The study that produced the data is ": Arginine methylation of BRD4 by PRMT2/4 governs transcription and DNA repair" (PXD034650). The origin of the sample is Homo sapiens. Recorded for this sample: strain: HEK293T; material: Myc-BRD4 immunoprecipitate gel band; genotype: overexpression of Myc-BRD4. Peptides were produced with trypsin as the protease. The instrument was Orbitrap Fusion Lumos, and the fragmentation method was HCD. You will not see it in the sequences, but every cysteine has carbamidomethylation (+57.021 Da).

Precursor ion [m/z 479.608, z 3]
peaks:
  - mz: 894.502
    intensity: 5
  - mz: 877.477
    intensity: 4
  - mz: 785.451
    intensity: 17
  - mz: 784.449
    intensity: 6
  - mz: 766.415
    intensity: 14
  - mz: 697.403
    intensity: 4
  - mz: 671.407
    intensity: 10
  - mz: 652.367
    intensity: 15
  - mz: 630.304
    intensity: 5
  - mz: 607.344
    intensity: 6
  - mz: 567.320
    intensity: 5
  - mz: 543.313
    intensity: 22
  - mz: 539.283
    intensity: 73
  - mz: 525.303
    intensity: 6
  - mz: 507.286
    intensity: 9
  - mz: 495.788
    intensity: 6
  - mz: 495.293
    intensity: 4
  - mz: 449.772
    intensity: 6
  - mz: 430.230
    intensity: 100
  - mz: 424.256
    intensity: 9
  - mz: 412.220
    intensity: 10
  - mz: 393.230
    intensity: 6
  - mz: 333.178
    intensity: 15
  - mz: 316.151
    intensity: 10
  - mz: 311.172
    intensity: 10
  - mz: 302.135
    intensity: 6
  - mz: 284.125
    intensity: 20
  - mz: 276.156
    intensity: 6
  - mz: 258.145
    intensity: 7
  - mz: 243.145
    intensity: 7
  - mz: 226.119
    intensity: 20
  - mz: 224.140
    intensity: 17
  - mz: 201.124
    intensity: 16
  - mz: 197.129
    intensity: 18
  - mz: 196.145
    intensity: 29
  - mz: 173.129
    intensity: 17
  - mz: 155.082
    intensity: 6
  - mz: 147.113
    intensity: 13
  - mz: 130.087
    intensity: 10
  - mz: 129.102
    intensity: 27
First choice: QLS[Dehydrated]LDINKLPGEK
Confidence: low
Other candidates: QLSLD[Dehydrated]INKLPGEK (very low)
Localization is not certain.
Annotated peaks, taking the likeliest candidate: 129.102 [y1-H2O] | 130.087 [y1-NH3] | 147.113 [y1] | 155.082 [int PG] | 224.140 [b2-H2O] | 243.145 [int NK] | 258.145 [y2-H2O] | 276.156 [y2] | 284.125 [int PGE] | 311.172 [b3] | 316.151 [y3-NH3] | 333.178 [y3] | 393.230 [y7++] | 412.220 [y4-H2O] | 424.256 [b4] | 430.230 [y4] | 449.772 [y8++] | 495.293 [b9-H2O++] | 495.788 [b9-NH3++] | 507.286 [y9++] | 525.303 [y5-H2O] | 539.283 [b5] | 543.313 [y5] | 652.367 [b6] | 671.407 [y6] | 766.415 [b7] | 785.451 [y7] | 877.477 [b8-NH3] | 894.502 [b8]